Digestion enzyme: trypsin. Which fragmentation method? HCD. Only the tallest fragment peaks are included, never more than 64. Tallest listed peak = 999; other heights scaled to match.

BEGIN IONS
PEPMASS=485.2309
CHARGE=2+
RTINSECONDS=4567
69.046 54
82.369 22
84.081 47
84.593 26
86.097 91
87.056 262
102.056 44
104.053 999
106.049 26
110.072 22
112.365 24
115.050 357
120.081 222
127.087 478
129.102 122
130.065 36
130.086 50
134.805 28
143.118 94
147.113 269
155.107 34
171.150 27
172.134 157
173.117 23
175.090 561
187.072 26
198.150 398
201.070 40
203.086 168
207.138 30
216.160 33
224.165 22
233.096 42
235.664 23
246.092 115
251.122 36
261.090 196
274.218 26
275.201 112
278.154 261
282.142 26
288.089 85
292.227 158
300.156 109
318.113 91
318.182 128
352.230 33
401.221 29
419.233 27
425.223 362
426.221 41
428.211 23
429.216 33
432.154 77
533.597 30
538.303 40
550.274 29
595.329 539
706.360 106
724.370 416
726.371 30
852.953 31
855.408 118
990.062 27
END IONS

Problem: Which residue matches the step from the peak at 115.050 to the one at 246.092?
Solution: The gap amounts to 131.042; the matching residue is methionine (M) at residue mass 131.040.

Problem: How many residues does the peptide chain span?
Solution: 8 residues long.

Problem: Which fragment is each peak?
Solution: imm K-NH3 = 84.081, imm L/I = 86.097, a1 = 87.056, imm E = 102.056, imm M = 104.053, b1 = 115.050, imm F = 120.081, y1-H2O = 129.102, y1-NH3 = 130.086, y1 = 147.113, internal EG = 187.072, internal ME-CO = 233.096, b2 = 246.092, internal ME = 261.090, y2 = 278.154, internal EGI = 300.156, internal MEG = 318.113, internal GIF = 318.182, y3 = 425.223, y7 2+ = 428.211, b4 = 432.154, y4 = 538.303, y5 = 595.329, y6-H2O = 706.360, y6 = 724.370, y7 = 855.408

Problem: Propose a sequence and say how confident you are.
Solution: [+43.0058]-AMEGIFMK
Probability correct: 0.99

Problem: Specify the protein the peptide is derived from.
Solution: Stromal cell-derived factor 2 (SDF2, Q99470), residues 190 to 197.

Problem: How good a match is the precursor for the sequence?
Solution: From the calculated m/z, 485.2303, an error of +1.3 ppm follows.

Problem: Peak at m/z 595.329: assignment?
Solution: What appears at m/z 595.329 is y5, namely the last 5 residues (GIFMK), charge 1+.

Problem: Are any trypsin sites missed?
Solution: Missed sites: 0.